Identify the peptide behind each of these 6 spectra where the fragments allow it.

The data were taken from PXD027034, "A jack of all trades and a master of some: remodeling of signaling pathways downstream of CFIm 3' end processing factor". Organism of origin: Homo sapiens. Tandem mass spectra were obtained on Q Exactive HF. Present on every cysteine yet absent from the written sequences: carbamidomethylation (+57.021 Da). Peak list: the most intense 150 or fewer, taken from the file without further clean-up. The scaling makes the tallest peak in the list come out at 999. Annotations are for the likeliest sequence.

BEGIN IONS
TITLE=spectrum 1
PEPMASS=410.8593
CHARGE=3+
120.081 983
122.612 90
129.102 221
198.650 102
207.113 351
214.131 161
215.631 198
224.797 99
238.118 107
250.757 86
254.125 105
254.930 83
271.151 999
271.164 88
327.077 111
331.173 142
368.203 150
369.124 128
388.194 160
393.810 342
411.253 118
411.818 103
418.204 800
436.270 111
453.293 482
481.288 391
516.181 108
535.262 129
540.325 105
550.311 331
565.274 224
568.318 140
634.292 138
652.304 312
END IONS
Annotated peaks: immonium F 120.081, b2+ 214.131, b3-NH3+ 254.125, b3+ 271.151, y3-H3PO4+ 331.173, b4+ 368.203, y4-H3PO4+ 418.204, a5+ 453.293, b5+ 481.288, y4+ 516.181, a6+ 540.325, b6-H2O+ 550.311, y5-H3PO4+ 565.274, b6+ 568.318, y6-H3PO4+ 652.304
Peptide call: RGGPISFSSS(ph)R (0.60) / RGGPISFSS(ph)SR (0.30) / RGGPISFS(ph)SSR (0.10)
Localization is not certain.

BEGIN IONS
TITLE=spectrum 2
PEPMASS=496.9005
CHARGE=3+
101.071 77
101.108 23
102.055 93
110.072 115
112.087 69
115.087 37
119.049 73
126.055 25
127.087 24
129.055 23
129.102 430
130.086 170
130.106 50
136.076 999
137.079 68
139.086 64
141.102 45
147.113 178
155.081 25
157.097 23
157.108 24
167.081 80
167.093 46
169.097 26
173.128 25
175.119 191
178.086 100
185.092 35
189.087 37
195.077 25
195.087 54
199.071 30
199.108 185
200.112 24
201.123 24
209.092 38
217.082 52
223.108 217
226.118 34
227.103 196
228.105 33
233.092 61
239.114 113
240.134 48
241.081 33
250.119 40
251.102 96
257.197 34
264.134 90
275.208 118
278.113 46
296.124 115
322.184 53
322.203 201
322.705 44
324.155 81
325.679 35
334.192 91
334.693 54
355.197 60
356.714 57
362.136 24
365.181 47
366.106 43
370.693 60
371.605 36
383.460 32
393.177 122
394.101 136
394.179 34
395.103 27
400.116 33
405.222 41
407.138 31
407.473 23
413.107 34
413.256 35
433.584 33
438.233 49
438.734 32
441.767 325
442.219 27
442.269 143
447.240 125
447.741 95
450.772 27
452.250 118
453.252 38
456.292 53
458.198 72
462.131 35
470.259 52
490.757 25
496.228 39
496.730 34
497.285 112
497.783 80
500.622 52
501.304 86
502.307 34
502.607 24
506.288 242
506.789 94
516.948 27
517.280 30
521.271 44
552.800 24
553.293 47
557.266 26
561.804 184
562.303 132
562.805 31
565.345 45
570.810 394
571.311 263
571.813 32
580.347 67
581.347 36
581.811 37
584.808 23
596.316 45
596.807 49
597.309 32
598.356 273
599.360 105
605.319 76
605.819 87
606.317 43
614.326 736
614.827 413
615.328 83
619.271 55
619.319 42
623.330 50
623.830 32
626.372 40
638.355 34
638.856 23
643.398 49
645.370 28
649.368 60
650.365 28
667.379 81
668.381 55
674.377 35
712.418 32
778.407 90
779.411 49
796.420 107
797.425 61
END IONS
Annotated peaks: immonium K 101.108, immonium E 102.055, immonium R-NH3 112.087, immonium Y 136.076, immonium Y 13C 137.079, y1-H2O+ 157.108, y1+ 175.119, a2+ 223.108, b2-H2O+ 233.092, b2+ 251.102, y5++ 322.203, y5++ 13C 322.705, y6-H3PO4++ 356.714, b3-H2O+ 362.136, y7-H3PO4++ 413.256, y8-H3PO4++ 441.767, y8-H3PO4++ 13C 442.269, y8++ 490.757, y9-H3PO4++ 506.288, y9-H3PO4++ 13C 506.789, y10-H3PO4++ 570.810, y10-H3PO4++ 13C 571.311, y10-H3PO4++ 13C2 571.813, y11-H3PO4++ 614.326, y11-H3PO4++ 13C 614.827, y11-H3PO4++ 13C2 615.328, y5-NH3+ 626.372, y5+ 643.398, y6-H3PO4+ 712.418
Peptide call: YSEEGLS(ph)PSKRR (0.99)

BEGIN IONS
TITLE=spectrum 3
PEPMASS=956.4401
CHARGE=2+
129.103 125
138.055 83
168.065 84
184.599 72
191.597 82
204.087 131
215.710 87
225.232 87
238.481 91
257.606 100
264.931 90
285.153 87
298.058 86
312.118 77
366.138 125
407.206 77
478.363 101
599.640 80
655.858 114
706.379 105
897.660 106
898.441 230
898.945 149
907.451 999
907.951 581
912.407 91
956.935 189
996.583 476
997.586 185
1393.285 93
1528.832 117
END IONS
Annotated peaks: no assignments
Peptide call: unknown

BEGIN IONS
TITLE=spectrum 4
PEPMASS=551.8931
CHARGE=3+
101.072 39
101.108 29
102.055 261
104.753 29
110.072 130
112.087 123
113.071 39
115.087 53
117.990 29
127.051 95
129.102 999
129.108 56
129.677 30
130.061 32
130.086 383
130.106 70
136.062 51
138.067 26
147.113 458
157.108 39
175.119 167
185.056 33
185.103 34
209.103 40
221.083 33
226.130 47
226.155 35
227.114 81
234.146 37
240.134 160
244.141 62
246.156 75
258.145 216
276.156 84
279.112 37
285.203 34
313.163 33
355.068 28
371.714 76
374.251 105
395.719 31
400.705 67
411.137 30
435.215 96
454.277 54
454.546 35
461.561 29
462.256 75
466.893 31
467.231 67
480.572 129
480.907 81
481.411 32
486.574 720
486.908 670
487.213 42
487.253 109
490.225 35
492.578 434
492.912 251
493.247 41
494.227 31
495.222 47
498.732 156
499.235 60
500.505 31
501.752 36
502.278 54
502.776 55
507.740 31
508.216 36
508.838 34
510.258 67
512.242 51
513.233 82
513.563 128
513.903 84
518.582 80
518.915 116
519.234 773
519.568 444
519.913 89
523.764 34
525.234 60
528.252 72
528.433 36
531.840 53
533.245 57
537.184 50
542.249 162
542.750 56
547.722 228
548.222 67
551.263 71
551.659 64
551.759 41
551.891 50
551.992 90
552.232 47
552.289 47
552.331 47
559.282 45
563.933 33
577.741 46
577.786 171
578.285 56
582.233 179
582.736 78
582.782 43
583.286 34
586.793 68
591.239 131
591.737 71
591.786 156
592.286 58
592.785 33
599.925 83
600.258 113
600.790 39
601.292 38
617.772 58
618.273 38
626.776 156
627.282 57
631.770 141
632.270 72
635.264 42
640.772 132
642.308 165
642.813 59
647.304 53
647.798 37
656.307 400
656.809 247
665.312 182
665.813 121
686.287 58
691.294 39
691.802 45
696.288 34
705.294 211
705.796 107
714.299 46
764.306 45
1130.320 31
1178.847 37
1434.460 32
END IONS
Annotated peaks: immonium Q 101.072, immonium K 101.108, immonium E 102.055, immonium R-NH3 112.087, y1-H2O+ 129.102, y1-NH3+ 130.086, y1+ 147.113, b2-H2O+ 226.130, b2-NH3+ 227.114, b2+ 244.141, y2-H2O+ 258.145, y2+ 276.156, b3-H3PO4+ 313.163, b3+ 411.137, y4+ 462.256, y9++ 510.258, parent-H3PO4+++ 519.234, parent-H3PO4+++ 13C 519.568, b5-H3PO4+ 537.184, b10-H3PO4++ 547.722, b10-H3PO4++ 13C 548.222, parent+++ 551.891, parent+++ 13C 552.232, b11-H3PO4++ 591.239, b11-H3PO4++ 13C 591.737, b12-H3PO4++ 640.772, b13-H3PO4++ 705.294, b13-H3PO4++ 13C 705.796
Peptide call: SRS(ph)GS(ph)QGRTDSVEK (0.75) / SRS(ph)GSQGRT(ph)DSVEK (0.10) / S(ph)RSGS(ph)QGRTDSVEK (0.05)
Localization is not certain.

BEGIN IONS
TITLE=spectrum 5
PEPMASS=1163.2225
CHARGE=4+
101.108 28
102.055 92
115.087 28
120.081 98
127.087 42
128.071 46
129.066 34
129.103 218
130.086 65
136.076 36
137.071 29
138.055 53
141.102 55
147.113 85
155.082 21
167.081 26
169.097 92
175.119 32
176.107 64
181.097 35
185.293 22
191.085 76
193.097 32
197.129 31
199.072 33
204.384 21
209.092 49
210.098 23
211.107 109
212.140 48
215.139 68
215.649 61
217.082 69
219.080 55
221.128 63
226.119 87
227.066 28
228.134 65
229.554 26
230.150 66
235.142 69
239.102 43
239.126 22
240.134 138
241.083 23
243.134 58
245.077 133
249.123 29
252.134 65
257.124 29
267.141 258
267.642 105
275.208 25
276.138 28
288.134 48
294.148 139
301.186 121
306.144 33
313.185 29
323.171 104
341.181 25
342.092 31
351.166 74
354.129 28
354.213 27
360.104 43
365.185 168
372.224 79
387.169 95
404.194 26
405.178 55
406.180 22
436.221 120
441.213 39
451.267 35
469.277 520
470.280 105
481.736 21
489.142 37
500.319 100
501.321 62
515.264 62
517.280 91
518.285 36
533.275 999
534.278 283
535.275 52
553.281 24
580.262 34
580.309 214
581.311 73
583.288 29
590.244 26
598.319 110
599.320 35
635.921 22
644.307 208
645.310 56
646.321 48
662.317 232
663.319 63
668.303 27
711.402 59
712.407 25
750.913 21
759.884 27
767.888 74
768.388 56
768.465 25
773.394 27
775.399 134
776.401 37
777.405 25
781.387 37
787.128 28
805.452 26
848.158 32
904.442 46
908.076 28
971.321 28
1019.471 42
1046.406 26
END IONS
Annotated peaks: no assignments
Peptide call: no confident match

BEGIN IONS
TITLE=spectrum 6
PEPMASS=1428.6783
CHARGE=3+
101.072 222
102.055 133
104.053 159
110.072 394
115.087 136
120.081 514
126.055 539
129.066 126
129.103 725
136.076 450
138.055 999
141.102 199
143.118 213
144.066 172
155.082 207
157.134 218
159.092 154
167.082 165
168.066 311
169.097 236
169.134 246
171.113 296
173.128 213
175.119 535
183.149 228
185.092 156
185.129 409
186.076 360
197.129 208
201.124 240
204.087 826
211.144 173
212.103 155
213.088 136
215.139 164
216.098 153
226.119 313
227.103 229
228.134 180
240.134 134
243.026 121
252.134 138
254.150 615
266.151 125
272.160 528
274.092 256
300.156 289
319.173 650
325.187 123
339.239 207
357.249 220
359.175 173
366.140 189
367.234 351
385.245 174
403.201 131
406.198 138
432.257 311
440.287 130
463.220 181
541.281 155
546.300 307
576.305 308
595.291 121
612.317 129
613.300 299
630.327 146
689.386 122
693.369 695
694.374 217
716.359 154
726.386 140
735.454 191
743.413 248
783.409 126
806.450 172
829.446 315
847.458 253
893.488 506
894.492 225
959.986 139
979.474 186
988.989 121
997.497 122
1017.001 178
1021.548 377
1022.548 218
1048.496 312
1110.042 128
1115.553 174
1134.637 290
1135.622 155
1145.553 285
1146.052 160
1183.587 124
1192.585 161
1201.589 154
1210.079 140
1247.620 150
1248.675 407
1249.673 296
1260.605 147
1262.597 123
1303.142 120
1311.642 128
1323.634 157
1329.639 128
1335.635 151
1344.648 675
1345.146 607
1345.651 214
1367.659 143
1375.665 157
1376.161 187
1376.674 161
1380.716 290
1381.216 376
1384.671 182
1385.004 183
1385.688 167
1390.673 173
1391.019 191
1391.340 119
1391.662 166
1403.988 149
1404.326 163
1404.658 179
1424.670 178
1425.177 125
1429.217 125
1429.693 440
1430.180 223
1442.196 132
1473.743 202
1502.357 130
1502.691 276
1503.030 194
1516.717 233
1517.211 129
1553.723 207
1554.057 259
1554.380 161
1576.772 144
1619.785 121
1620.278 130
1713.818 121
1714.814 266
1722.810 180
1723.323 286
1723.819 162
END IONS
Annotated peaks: no assignments
Peptide call: no confident match